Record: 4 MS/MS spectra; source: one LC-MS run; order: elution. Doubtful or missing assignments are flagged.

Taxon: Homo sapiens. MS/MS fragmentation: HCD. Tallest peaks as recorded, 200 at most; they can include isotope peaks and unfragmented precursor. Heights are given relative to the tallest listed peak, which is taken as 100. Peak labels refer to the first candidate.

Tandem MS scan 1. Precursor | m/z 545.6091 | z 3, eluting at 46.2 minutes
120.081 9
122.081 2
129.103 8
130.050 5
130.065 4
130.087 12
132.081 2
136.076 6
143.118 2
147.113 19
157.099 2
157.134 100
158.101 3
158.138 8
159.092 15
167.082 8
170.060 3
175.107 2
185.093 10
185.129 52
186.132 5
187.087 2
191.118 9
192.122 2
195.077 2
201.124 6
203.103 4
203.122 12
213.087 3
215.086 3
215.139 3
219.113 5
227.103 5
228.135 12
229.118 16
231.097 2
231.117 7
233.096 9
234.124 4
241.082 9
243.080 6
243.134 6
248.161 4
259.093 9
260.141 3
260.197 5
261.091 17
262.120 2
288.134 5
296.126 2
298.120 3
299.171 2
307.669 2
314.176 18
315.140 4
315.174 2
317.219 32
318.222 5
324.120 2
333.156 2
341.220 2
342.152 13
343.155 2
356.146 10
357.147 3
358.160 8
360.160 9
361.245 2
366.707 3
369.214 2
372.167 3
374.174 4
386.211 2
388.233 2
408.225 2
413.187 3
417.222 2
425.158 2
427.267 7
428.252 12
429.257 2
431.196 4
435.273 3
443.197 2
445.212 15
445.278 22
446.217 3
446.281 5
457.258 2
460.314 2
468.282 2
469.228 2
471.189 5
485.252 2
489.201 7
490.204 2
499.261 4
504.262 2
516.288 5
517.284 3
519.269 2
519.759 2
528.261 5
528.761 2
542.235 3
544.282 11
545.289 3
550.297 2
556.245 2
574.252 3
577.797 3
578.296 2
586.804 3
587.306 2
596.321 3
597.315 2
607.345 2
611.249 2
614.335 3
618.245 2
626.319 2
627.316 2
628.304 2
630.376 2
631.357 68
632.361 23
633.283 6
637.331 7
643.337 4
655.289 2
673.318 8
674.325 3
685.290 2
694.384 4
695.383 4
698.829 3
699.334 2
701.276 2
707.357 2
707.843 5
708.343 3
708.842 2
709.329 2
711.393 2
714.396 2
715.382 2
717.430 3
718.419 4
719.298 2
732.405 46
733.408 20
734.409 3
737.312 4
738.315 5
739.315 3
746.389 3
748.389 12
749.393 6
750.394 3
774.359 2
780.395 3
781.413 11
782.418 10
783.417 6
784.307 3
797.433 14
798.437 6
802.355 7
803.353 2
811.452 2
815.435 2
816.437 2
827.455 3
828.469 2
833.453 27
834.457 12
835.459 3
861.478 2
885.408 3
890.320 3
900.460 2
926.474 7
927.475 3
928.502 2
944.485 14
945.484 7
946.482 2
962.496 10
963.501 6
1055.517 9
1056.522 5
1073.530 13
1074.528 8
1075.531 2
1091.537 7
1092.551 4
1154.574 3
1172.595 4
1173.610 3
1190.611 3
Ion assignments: 147.11 [y1], 260.20 [y2], 317.22 [y3], 445.28 [y4], 631.36 [y5], 732.41 [y6], 366.71 [y6++], 833.45 [y7], 962.50 [y8], 1091.54 [y9], 1190.61 [y10], 185.13 [b2], 314.18 [b3], 445.21 [b4], 673.32 [b6], 129.10 [y1-H2O], 130.09 [y1-NH3], 427.27 [y4-H2O], 428.25 [y4-NH3], 614.34 [y5-NH3], 307.67 [y5-NH3++], 714.40 [y6-H2O], 715.38 [y6-NH3], 815.44 [y7-H2O], 408.23 [y7-H2O++], 944.49 [y8-H2O], 1073.53 [y9-H2O], 1172.60 [y10-H2O], 586.80 [y10-H2O++], 885.41 [b8-H2O], 157.13 [a2], 175.11 [internal-TT-CO], 185.09 [internal-TT-H2O], 201.12 [internal-VE-CO], 203.10 [internal-TT], 203.12 [internal-MV-CO], 213.09 [internal-ET-H2O], 215.14 [internal-LE-CO], 229.12 [internal-VE], 231.10 [internal-ET], 231.12 [internal-MV], 233.10 [internal-EM-CO], 241.08 [internal-EE-H2O], 243.08 [internal-EM-H2O], 243.13 [internal-LE], 259.09 [internal-EE], 260.14 [internal-TW-CO], 261.09 [internal-EM], 288.13 [internal-TW], 299.17 [internal-QGL], 358.16 [internal-VEE], 360.16 [internal-EMV], 372.17 [internal-WQG], 374.17 [internal-LEM], 485.25 [internal-WQGL], 489.20 [internal-EMVE], 159.09 [immonium W], 158.14 [a2 isotope], 186.13 [b2 isotope], 318.22 [y3 isotope], 429.26 [y4-NH3 isotope], 446.22 [b4 isotope], 446.28 [y4 isotope], 490.20 [internal-EMVE isotope], 587.31 [y10-H2O++ isotope], 632.36 [y5 isotope], 674.33 [b6 isotope], 733.41 [y6 isotope], 734.41 [y6 2nd isotope], 816.44 [y7-H2O isotope], 834.46 [y7 isotope], 835.46 [y7 2nd isotope], 945.48 [y8-H2O isotope], 946.48 [y8-H2O 2nd isotope], 963.50 [y8 isotope], 1074.53 [y9-H2O isotope], 1075.53 [y9-H2O 2nd isotope]
Candidates:
* ALEMVEETTWQGLK (very high, 99%)

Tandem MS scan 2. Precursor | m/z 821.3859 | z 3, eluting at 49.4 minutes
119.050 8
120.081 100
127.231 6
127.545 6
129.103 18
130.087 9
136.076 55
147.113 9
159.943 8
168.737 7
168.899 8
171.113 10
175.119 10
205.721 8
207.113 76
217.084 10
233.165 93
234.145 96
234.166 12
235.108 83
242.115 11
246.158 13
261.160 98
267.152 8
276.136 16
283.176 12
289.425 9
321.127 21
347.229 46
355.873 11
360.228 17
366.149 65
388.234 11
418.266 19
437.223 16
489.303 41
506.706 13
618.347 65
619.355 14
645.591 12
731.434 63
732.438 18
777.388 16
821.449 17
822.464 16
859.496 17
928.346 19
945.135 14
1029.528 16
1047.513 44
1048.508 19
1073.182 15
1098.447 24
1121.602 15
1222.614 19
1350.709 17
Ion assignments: 147.11 [y1], 234.15 [y2], 347.23 [y3], 418.27 [y4], 489.30 [y5], 618.35 [y6], 731.43 [y7], 859.50 [y8], 1121.60 [y10], 1222.61 [y11], 1350.71 [y13], 235.11 [b2], 366.15 [b3], 129.10 [y1-H2O], 130.09 [y1-NH3], 207.11 [a2], 217.08 [internal-TD], 276.14 [internal-FQ], 120.08 [immonium F], 136.08 [immonium Y], 619.36 [y6 isotope], 732.44 [y7 isotope]
Candidates:
* AYMVSANMDQGATDFQIEAAISK picked at isotope +1 (high, 90%)

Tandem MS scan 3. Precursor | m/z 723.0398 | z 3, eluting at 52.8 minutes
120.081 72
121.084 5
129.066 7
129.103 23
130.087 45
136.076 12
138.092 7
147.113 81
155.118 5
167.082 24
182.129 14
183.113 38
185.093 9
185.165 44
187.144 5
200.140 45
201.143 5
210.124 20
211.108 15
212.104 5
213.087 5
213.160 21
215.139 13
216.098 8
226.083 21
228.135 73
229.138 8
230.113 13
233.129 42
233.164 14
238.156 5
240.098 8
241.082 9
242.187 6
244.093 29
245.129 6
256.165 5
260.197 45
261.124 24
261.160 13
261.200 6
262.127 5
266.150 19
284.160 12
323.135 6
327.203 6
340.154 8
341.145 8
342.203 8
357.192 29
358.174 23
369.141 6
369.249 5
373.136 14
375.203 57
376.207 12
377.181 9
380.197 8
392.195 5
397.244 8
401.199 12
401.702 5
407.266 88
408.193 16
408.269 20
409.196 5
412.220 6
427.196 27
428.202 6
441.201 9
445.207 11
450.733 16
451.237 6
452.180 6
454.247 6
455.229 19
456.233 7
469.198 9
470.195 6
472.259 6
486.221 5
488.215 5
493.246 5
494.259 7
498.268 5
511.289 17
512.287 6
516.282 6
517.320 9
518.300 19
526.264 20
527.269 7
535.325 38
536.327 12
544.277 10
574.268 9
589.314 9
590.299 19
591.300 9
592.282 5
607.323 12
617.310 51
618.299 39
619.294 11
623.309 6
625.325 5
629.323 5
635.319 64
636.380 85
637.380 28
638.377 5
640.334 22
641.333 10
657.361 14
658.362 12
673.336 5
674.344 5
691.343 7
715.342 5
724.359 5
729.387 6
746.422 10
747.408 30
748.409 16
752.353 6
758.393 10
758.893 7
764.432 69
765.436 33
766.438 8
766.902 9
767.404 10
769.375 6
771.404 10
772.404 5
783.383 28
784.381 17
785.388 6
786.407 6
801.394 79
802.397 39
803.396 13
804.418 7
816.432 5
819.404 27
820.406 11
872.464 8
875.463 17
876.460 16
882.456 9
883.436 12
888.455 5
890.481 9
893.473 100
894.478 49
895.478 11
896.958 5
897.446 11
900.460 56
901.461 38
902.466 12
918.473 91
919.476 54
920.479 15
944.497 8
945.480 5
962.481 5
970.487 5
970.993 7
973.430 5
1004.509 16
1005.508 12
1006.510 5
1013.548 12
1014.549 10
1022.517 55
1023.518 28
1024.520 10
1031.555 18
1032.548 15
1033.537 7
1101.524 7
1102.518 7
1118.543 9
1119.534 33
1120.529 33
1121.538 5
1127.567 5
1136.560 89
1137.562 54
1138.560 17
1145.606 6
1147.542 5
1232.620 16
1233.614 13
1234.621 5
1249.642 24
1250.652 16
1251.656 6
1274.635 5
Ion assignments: 147.11 [y1], 260.20 [y2], 407.27 [y3], 535.33 [y4], 764.43 [y6], 893.47 [y7], 1022.52 [y8], 1136.56 [y9], 1249.64 [y10], 625.33 [y10++], 766.90 [y13++], 896.96 [y15++], 970.49 [y16++], 228.14 [b2], 375.20 [b3], 472.26 [b4], 635.32 [b5], 819.40 [b7], 918.47 [b8], 1031.56 [b9], 1145.61 [b10], 1274.64 [b11], 129.10 [y1-H2O], 130.09 [y1-NH3], 242.19 [y2-H2O], 518.30 [y4-NH3], 746.42 [y6-H2O], 747.41 [y6-NH3], 875.46 [y7-H2O], 1004.51 [y8-H2O], 1118.54 [y9-H2O], 1119.53 [y9-NH3], 1232.62 [y10-NH3], 758.39 [y13-NH3++], 888.46 [y15-NH3++], 210.12 [b2-H2O], 211.11 [b2-NH3], 357.19 [b3-H2O], 358.17 [b3-NH3], 454.25 [b4-H2O], 455.23 [b4-NH3], 617.31 [b5-H2O], 618.30 [b5-NH3], 715.34 [b6-NH3], 801.39 [b7-H2O], 900.46 [b8-H2O], 1013.55 [b9-H2O], 200.14 [a2], 607.32 [a5], 890.48 [a8], 167.08 [internal-PS-H2O], 185.09 [internal-PS], 185.17 [internal-VL-CO], 212.10 [internal-QT-H2O], 213.16 [internal-VL], 216.10 [internal-NE-CO], 226.08 [internal-NE-H2O], 230.11 [internal-QT], 233.13 [internal-PY-CO], 233.16 [internal-FL-CO], 244.09 [internal-NE], 245.13 [internal-FP], 261.12 [internal-PY], 261.16 [internal-FL], 266.15 [internal-PSV-H2O], 284.16 [internal-PSV], 327.20 [internal-VLN], 373.14 [internal-NEE], 377.18 [internal-TQF], 397.24 [internal-PSVL], 408.19 [internal-FPY], 445.21 [internal-PYPS], 486.22 [internal-LNEE], 511.29 [internal-PSVLN], 544.28 [internal-PYPSV], 640.33 [internal-PSVLNE], 657.36 [internal-PYPSVL], 120.08 [immonium F], 136.08 [immonium Y], 121.08 [immonium F isotope], 201.14 [a2 isotope], 229.14 [b2 isotope], 261.20 [y2 isotope], 262.13 [internal-PY isotope], 376.21 [b3 isotope], 408.27 [y3 isotope], 409.20 [internal-FPY isotope], 456.23 [b4-NH3 isotope], 536.33 [y4 isotope], 641.33 [internal-PSVLNE isotope], 748.41 [y6-NH3 isotope], 758.89 [y13-NH3++ isotope], 765.44 [y6 isotope], 766.44 [y6 2nd isotope], 767.40 [y13++ isotope], 802.40 [b7-H2O isotope], 803.40 [b7-H2O 2nd isotope], 820.41 [b7 isotope], 876.46 [y7-H2O isotope], 894.48 [y7 isotope], 895.48 [y7 2nd isotope], 901.46 [b8-H2O isotope], 902.47 [b8-H2O 2nd isotope], 919.48 [b8 isotope], 920.48 [b8 2nd isotope], 970.99 [y16++ isotope], 1005.51 [y8-H2O isotope], 1006.51 [y8-H2O 2nd isotope], 1014.55 [b9-H2O isotope], 1023.52 [y8 isotope], 1024.52 [y8 2nd isotope], 1120.53 [y9-NH3 isotope], 1121.54 [y9-NH3 2nd isotope], 1137.56 [y9 isotope], 1138.56 [y9 2nd isotope], 1233.61 [y10-NH3 isotope], 1234.62 [y10-NH3 2nd isotope], 1250.65 [y10 isotope], 1251.66 [y10 2nd isotope]
Candidates:
* QVFPYPSVLNEEQTQFLK (very high, 99%)

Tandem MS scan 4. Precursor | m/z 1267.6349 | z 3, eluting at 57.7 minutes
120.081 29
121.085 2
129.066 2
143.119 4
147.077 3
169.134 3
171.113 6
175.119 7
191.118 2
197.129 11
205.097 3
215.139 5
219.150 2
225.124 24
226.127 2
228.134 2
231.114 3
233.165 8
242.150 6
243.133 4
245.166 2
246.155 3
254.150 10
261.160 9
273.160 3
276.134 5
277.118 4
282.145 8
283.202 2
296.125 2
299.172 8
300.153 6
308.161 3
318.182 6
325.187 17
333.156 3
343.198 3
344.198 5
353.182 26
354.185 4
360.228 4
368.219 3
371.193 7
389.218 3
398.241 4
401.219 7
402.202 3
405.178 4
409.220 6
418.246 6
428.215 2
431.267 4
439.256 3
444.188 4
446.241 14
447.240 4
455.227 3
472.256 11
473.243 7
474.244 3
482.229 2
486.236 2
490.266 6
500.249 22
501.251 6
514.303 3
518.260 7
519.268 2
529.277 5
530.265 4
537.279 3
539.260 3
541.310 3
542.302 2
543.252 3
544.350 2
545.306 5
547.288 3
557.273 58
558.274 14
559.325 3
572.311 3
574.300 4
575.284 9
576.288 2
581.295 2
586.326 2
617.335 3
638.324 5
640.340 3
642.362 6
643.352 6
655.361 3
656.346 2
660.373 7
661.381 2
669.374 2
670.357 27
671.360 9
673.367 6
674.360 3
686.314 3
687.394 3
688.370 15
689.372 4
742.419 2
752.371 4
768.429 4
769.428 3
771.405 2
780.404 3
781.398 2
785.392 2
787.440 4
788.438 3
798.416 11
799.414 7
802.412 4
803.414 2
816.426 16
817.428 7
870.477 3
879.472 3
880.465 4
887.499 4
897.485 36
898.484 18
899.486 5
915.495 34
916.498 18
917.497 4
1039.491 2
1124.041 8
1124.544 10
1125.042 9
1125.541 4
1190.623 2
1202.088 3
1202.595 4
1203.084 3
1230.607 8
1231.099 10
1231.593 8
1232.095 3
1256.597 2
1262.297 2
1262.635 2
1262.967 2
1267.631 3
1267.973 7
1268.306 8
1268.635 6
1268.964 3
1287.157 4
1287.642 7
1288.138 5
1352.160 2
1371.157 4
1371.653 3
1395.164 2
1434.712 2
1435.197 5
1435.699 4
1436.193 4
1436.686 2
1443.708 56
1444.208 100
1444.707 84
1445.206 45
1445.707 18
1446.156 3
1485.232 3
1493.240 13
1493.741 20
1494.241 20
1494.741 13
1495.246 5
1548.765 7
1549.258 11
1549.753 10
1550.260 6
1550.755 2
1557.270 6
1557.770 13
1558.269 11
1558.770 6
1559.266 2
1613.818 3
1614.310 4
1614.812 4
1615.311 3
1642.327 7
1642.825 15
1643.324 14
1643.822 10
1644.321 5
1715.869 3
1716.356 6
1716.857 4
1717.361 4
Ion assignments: 1124.04 [y20++], 1202.09 [y22++], 1230.61 [y23++], 1287.16 [y24++], 1395.16 [y26++], 1443.71 [y27++], 1493.24 [y28++], 1557.27 [y29++], 1613.82 [y30++], 1642.33 [y31++], 1715.87 [y32++], 243.13 [b2], 300.15 [b3], 371.19 [b4], 518.26 [b5], 575.28 [b6], 688.37 [b7], 816.43 [b8], 915.50 [b9], 171.11 [y2-H2O], 1434.71 [y27-H2O++], 1435.20 [y27-NH3++], 1548.77 [y29-NH3++], 225.12 [b2-H2O], 282.15 [b3-H2O], 353.18 [b4-H2O], 500.25 [b5-H2O], 557.27 [b6-H2O], 670.36 [b7-H2O], 798.42 [b8-H2O], 897.49 [b9-H2O], 215.14 [a2], 343.20 [a4], 490.27 [a5], 547.29 [a6], 660.37 [a7], 887.50 [a9], 1267.63 [parent+++], 129.07 [internal-GA], 169.13 [internal-VP-CO], 197.13 [internal-VP], 205.10 [internal-FG], 228.13 [internal-QV], 242.15 [internal-LQ], 276.13 [internal-GAF], 299.17 [internal-GLQ], 318.18 [internal-FGL], 325.19 [internal-QVP], 333.16 [internal-GAFG], 389.22 [internal-LGAF], 398.24 [internal-GLQV], 401.22 [internal-IVGM], 446.24 [internal-FGLQ], 519.27 [internal-QYAR], 120.08 [immonium F], 121.09 [immonium F isotope], 226.13 [b2-H2O isotope], 354.19 [b4-H2O isotope], 447.24 [internal-FGLQ isotope], 501.25 [b5-H2O isotope], 558.27 [b6-H2O isotope], 576.29 [b6 isotope], 661.38 [a7 isotope], 671.36 [b7-H2O isotope], 689.37 [b7 isotope], 799.41 [b8-H2O isotope], 817.43 [b8 isotope], 898.48 [b9-H2O isotope], 899.49 [b9-H2O 2nd isotope], 916.50 [b9 isotope], 917.50 [b9 2nd isotope], 1124.54 [y20++ isotope], 1125.04 [y20++ 2nd isotope], 1125.54 [y20++ 3rd isotope], 1202.60 [y22++ isotope], 1231.10 [y23++ isotope], 1231.59 [y23++ 2nd isotope], 1232.10 [y23++ 3rd isotope], 1267.97 [parent+++ isotope], 1268.31 [parent+++ 2nd isotope], 1268.64 [parent+++ 3rd isotope], 1435.70 [y27-NH3++ isotope], 1436.19 [y27-NH3++ 2nd isotope], 1436.69 [y27-NH3++ 3rd isotope], 1444.21 [y27++ isotope], 1444.71 [y27++ 2nd isotope], 1445.21 [y27++ 3rd isotope], 1493.74 [y28++ isotope], 1494.24 [y28++ 2nd isotope], 1494.74 [y28++ 3rd isotope], 1549.26 [y29-NH3++ isotope], 1549.75 [y29-NH3++ 2nd isotope], 1550.26 [y29-NH3++ 3rd isotope], 1557.77 [y29++ isotope], 1558.27 [y29++ 2nd isotope], 1558.77 [y29++ 3rd isotope], 1614.31 [y30++ isotope], 1614.81 [y30++ 2nd isotope], 1615.31 [y30++ 3rd isotope], 1642.83 [y31++ isotope], 1643.32 [y31++ 2nd isotope], 1643.82 [y31++ 3rd isotope]
Candidates:
* ELGAFGLQVPSELGGVGLC[Carbamidomethyl]N[Deamidated]TQYARLVEIVGMHDLG (low, 60%)
* ELGAFGLQVPSELGGVGLC[Carbamidomethyl]NTQ[Deamidated]YARLVEIVGMHDLG (very low, 30%)
The fragments leave the site open.